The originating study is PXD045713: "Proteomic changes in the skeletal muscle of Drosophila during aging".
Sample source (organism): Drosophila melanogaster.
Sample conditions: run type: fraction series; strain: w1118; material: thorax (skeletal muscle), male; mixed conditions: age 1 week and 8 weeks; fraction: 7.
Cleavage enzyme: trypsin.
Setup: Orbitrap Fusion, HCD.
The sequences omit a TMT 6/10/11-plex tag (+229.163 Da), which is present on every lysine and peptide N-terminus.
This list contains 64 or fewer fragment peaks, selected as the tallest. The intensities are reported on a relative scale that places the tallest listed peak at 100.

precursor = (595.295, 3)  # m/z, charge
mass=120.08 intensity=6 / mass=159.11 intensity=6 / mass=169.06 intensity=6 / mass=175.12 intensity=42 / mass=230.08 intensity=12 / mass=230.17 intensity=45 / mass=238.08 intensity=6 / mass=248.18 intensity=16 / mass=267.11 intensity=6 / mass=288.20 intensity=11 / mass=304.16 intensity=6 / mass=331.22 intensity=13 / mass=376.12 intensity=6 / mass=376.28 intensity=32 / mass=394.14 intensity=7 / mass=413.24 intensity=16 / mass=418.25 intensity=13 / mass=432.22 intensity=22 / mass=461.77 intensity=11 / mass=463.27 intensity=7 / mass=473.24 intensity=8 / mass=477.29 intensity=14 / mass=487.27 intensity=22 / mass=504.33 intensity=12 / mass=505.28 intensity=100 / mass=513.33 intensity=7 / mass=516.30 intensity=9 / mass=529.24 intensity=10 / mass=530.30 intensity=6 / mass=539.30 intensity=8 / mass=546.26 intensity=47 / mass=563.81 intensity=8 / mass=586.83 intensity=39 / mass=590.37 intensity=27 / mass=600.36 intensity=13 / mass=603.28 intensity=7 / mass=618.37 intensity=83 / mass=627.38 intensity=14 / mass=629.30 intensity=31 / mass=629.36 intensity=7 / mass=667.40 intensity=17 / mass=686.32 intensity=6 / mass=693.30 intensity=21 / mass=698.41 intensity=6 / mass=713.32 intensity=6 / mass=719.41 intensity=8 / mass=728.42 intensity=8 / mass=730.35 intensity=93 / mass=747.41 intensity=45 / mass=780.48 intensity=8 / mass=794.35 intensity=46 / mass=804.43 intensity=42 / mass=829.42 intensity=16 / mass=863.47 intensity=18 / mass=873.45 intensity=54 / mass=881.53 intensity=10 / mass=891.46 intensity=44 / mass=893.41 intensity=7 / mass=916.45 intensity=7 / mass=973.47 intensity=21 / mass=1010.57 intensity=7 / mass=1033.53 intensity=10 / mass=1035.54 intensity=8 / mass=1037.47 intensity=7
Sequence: TSSIEGSVTM[Oxidation]NGAER [0.99]
Modified residues: oxidation on M10
Chemical formula: C68[13C]4H123N20[15N]O29S
Explained intensity: 72%
Cleavages seen: 13 of 14
Precursor neutral mass: 1782.863 Da
Residues the ladder does not order: G12-A13
Ion assignments: 175.12 is y1, 304.16 is y2, 432.22 is y4, 546.26 is y5, 693.30 is y6, 794.35 is y7, 893.41 is y8, 1037.47 is y10, 331.22 is b1, 418.25 is b2, 505.28 is b3, 618.37 is b4, 747.41 is b5, 804.43 is b6, 891.46 is b7, 529.24 is y5-NH3, 629.30 is y6-CH4SO, 730.35 is y7-CH4SO, 829.42 is y8-CH4SO, 916.45 is y9-CH4SO, 973.47 is y10-CH4SO, 487.27 is b3-H2O, 600.36 is b4-H2O, 873.45 is b7-H2O, 477.29 is a3, 590.37 is a4, 719.41 is a5, 863.47 is a7, 230.17 is whole tag